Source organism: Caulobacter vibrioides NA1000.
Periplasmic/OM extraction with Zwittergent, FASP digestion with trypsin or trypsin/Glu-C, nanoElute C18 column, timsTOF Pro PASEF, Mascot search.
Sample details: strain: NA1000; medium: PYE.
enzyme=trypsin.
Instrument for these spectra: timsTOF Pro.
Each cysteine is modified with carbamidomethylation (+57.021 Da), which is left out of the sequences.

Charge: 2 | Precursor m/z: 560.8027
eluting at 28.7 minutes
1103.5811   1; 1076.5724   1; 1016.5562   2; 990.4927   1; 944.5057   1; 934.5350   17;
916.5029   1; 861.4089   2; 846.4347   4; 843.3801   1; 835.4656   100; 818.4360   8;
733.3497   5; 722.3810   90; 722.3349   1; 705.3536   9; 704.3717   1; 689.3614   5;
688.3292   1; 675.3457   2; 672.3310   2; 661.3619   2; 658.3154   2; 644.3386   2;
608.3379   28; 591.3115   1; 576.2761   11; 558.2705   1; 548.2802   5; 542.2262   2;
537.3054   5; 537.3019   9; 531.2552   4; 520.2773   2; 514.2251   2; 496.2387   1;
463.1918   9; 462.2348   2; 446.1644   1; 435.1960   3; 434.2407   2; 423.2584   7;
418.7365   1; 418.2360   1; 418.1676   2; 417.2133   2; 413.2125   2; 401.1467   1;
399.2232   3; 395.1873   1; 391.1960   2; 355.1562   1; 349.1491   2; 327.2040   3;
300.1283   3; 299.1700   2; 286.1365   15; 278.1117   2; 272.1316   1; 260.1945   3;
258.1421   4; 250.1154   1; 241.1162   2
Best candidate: DAVLNANYIK
Match confidence: 0.99
Modifications: none
Formula: C50H81N13O16
Precursor error: -1.4 ppm
Matched intensity: 80%
Bond coverage: 7 of 9
Protein match: Probable glycine dehydrogenase (decarboxylating) subunit 2 (gcvPB, Q9A354)
Position in protein: 383-392
Residues the ladder does not order: D1-A2, I9-K10
Annotation:
250.1154,int. NY-CO
258.1421,a3
260.1945,y2
278.1117,int. NY
286.1365,b3
299.1700,int. LNA
300.1283,int. NAN
327.2040,int. VLN
349.1491,int. ANY
391.1960,int. NYI
399.2232,b4
413.2125,int. LNAN
418.2360,y7²⁺
423.2584,y3
462.2348,int. ANYI
463.1918,int. NANY
496.2387,b5-NH3
520.2773,y4-NH3
537.3019,y4
591.3115,y5-NH3
608.3379,y5
705.3536,y6-NH3
722.3810,y6
818.4360,y7-NH3
835.4656,y7
861.4089,b8
934.5350,y8